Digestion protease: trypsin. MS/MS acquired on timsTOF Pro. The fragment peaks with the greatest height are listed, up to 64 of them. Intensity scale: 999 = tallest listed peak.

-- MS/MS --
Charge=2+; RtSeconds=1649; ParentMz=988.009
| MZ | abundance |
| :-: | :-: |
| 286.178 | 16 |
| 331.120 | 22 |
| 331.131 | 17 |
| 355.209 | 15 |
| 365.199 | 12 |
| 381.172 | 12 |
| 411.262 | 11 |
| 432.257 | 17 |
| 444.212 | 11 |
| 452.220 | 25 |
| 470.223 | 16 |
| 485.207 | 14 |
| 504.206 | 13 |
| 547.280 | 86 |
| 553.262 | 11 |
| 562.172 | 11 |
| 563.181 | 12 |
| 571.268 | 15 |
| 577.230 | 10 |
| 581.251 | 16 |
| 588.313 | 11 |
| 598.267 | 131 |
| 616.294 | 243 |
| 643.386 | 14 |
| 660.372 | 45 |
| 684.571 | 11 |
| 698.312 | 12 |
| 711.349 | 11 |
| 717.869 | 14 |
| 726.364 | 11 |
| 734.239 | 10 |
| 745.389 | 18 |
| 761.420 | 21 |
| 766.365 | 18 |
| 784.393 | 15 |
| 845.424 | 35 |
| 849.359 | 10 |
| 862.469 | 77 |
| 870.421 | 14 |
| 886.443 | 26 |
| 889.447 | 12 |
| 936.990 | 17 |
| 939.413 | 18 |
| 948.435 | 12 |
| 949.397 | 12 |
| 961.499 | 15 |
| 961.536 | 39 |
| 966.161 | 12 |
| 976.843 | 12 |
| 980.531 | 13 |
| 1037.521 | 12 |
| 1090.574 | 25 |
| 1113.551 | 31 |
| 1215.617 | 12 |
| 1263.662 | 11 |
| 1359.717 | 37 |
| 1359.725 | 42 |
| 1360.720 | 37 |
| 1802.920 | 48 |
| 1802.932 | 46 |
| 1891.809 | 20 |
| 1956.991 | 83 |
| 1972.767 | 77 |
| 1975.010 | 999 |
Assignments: none made
Candidates: unassigned
Measured neutral mass: 1974.003 Da